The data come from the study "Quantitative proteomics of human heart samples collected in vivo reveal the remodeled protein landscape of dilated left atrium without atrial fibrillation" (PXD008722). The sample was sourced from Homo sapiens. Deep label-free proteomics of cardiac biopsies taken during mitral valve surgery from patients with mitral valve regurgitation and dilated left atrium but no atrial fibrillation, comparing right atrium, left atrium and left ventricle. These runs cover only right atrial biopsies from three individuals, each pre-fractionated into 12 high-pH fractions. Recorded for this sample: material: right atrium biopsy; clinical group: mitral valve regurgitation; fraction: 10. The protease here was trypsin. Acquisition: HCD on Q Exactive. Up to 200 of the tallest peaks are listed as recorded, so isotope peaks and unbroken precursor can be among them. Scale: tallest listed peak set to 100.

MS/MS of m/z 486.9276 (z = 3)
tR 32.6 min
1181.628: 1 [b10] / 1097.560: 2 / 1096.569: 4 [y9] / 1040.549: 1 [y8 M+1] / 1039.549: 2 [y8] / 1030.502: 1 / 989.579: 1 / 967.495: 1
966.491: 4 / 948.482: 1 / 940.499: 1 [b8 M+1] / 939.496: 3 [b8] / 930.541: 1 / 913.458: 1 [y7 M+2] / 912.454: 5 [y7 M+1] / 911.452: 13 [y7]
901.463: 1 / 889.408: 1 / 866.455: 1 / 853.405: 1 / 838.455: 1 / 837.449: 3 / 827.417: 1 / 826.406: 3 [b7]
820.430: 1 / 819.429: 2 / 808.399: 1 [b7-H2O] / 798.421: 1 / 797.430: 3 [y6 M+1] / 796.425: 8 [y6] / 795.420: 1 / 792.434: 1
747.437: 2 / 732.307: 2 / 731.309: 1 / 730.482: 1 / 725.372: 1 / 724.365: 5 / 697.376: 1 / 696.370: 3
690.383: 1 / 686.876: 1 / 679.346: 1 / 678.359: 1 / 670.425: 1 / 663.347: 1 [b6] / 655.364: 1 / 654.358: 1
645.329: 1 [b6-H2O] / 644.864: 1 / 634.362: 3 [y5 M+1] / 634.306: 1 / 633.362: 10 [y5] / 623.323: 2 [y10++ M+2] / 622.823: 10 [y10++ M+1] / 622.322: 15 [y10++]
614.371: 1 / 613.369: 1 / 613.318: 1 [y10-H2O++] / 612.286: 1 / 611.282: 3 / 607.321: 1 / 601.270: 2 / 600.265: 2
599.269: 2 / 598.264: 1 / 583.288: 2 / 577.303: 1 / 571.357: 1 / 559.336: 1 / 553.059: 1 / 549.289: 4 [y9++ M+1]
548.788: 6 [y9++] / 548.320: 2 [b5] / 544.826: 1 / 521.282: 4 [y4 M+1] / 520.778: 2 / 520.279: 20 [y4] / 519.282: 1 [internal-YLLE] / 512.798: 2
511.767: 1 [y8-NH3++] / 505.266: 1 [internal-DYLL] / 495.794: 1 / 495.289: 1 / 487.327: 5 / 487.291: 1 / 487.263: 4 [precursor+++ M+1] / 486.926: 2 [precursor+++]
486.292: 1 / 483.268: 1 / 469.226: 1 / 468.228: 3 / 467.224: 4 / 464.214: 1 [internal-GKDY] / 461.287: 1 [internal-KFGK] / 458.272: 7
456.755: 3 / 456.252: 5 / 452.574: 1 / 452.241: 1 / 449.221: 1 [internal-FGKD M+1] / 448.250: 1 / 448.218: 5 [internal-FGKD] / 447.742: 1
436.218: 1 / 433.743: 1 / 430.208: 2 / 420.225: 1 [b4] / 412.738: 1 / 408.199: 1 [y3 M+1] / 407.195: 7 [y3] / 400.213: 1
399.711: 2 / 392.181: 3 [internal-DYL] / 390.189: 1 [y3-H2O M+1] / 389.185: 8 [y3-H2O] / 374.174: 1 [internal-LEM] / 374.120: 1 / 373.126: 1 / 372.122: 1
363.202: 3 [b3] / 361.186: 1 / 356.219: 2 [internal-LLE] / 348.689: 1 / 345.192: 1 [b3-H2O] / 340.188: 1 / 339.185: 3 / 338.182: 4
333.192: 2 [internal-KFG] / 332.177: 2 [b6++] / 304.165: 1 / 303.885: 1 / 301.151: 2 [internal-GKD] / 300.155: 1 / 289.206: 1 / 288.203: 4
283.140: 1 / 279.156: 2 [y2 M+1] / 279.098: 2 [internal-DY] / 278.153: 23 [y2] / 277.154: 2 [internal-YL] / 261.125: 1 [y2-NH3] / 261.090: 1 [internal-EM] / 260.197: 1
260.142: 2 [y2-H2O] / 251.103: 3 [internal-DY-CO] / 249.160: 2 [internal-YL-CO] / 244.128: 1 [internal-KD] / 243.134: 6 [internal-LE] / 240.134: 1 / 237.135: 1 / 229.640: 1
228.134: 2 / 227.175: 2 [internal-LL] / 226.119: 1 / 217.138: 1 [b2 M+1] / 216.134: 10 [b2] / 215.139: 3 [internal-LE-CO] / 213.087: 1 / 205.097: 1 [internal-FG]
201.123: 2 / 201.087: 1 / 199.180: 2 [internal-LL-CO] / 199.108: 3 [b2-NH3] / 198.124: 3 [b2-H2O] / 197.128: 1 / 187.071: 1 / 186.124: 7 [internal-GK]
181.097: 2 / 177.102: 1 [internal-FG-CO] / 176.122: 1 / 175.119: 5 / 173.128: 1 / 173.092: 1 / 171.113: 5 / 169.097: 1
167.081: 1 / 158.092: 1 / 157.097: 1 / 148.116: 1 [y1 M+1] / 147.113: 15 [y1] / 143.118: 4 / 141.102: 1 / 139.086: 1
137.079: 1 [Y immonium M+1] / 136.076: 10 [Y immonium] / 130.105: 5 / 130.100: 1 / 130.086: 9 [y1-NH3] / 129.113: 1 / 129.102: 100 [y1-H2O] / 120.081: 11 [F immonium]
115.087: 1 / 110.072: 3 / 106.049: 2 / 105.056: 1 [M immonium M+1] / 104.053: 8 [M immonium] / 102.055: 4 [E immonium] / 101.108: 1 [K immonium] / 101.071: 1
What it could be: {"SKFGKDYLLEMK": "99%"}
PTMs: none; Calculated monoisotopic mass: 1457.7588 Da; Observed mass: 1457.761 Da